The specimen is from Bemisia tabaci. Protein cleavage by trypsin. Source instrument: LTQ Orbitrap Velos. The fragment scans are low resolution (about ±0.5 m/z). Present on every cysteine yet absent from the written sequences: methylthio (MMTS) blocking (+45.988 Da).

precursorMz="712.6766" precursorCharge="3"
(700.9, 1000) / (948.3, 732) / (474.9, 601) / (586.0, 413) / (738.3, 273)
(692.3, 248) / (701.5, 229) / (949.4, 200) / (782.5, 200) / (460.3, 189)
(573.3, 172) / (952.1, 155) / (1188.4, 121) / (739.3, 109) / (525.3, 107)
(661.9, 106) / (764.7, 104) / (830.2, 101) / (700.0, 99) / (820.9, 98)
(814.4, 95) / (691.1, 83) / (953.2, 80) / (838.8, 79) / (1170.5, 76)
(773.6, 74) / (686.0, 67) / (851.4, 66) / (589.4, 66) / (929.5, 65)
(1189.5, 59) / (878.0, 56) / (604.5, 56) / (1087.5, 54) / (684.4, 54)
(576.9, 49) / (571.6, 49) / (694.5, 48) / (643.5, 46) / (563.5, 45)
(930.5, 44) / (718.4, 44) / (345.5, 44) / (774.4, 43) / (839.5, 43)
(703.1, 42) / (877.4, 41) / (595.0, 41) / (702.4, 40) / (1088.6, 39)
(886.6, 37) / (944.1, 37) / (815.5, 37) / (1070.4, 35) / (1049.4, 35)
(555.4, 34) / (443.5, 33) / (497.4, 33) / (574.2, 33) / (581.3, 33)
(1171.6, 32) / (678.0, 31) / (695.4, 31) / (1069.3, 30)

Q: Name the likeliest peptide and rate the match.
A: TNMLLQLDGTTPICEDIGR (confidence 0.99)

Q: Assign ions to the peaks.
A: y8 at 948.3, y8++ at 474.9, b11-H2O++ at 586.0, y6 at 738.3, b6 at 701.5, y8 iso1 at 949.4, y14++ at 782.5, y4 or b4 at 460.3, b5 at 573.3, y17-H2O++ at 952.1, b11 at 1188.4, y6 iso1 at 739.3, y9++ at 525.3, y12++ at 661.9, b15-H2O++ or y15-H2O++ at 830.2, b13++ at 700.0, b7 at 814.4, b13-H2O++ at 691.1, y7 at 851.4, y5 at 589.4, b8 at 929.5, b11 iso1 at 1189.5, y11++ at 604.5, b10 at 1087.5, b6-NH3 at 684.4, b12++ at 643.5, y13++ at 718.4, b6 iso1 at 702.4, b10 iso1 at 1088.6, b7 iso1 at 815.5, y9 at 1049.4, b5 iso1 at 574.2